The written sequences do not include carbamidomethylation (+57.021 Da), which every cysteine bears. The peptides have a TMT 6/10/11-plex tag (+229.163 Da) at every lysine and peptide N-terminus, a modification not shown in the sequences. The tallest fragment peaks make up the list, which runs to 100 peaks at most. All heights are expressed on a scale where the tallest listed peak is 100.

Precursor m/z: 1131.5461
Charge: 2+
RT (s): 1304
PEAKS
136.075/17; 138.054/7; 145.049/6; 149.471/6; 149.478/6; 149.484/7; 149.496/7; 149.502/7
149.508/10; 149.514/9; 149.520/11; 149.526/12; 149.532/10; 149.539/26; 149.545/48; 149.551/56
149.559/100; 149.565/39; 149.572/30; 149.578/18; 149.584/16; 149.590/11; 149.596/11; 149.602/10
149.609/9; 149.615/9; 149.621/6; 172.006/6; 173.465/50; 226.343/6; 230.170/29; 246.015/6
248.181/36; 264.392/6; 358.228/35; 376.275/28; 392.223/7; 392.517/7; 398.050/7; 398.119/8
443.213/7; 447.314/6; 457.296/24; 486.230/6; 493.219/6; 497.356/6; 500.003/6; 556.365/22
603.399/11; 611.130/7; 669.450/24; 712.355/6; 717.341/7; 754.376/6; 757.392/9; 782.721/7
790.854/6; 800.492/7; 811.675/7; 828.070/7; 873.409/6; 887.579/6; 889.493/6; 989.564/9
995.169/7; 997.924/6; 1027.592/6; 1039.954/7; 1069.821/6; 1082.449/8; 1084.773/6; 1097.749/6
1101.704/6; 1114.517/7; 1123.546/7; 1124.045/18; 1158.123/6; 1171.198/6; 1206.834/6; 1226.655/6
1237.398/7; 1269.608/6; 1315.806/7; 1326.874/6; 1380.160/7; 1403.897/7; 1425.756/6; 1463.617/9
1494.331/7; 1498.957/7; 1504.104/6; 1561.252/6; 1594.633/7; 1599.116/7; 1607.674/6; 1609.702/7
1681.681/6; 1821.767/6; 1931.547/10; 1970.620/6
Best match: QVVLMNTTCDDCGYK (good)
Modifications: only the fixed ones
Calculated monoisotopic mass: 2261.0896 Da
Bonds covered: 6 of 14
Residues whose order the peaks leave open: N6-Y14
Assigned peaks: 376.28 [y(1) +K], 358.23 [b(1) +Q], 457.30 [b(2) +V], 556.37 [b(3) +V], 669.45 [b(4) +L], 800.49 [b(5) +M], 136.08 [imm Y], 230.17 [intact tag]

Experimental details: This one is from Thermochaetoides thermophila. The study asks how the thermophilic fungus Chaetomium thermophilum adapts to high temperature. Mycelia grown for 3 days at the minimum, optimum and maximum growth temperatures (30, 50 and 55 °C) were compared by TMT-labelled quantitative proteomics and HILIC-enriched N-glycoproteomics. Conditions of this sample: strain: CGMCC 3.17990; material: mycelium; medium: CCM medium; time: 3 days growth; temperature: 30, 50 and 55 °C mixed in one TMT set; fraction: 18. Digestion protease: trypsin. The instrument in this experiment was Q Exactive Plus; ions were fragmented by HCD.